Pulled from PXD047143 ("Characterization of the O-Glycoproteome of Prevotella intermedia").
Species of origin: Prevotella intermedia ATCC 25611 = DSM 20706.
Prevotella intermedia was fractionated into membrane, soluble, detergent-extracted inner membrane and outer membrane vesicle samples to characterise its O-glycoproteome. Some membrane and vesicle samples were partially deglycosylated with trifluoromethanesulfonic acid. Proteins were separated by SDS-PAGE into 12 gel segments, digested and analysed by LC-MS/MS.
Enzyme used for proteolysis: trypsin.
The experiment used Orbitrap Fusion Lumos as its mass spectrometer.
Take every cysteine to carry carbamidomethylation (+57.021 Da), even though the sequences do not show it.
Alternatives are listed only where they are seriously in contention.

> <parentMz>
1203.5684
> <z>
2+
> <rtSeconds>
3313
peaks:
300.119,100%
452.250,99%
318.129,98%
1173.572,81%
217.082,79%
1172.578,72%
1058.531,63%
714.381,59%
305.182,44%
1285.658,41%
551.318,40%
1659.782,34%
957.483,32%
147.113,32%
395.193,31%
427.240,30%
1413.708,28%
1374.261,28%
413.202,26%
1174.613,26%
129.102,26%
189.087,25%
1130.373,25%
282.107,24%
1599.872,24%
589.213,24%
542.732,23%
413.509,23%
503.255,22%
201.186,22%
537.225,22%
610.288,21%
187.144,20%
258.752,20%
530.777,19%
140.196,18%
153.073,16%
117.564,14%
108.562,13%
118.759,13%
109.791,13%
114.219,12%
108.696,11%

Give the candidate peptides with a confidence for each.
1) SETISTQDMQLNTGWYVFGTK 0.99

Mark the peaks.
300.119 b3-18, 452.250 y4, 318.129 b3, 1173.572 y10 isotope, 217.082 b2, 1172.578 y10, 1058.531 y9, 714.381 y6, 305.182 y3, 1285.658 y11, 551.318 y5, 1659.782 y14, 957.483 y8, 147.113 y1, 1413.708 y12, 413.202 b4-18, 129.102 y1-18, 189.087 a2

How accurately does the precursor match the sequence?
m/z calculated: 1203.5677. Resulting error: +0.5 ppm.

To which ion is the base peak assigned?
Peak m/z 300.119 -> b3-18: the first 3 residues (SET), charge 1+ after loss of water.

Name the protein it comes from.
Phosphonate ABC transporter phosphate-binding periplasmic component (CTI18_05415, A0A1P8JM30), residues 197 to 217 (not unique: other genes encoding it, 5).